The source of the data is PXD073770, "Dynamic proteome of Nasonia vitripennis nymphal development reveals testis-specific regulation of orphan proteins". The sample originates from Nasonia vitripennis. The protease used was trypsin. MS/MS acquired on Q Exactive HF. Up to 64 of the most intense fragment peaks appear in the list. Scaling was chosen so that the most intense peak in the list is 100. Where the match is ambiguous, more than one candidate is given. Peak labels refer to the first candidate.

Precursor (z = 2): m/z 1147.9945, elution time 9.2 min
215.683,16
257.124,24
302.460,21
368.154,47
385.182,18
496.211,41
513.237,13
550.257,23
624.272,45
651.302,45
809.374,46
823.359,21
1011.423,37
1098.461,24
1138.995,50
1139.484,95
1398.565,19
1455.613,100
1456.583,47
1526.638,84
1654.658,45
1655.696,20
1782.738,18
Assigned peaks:
257.12: b2
368.15: b3-17
385.18: b3
496.21: b4-17
513.24: b4
550.26: y6
624.27: b5-17
651.30: y7
809.37: y9
823.36: b7-17
1011.42: y11
1098.46: y12
1139.00: p-18^2+
1139.48: p-17^2+
1398.57: y15
1526.64: y17
1654.66: y18
1782.74: y19
Proposed sequence: QQQQQQAGGNESSDSATGGSSSR
Chance of being right: 99%
Mass error: -0.5 ppm
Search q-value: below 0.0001
Stretches of unproven order: A7-G8, G9-E11, S13-D14, S15-A16, G18-R23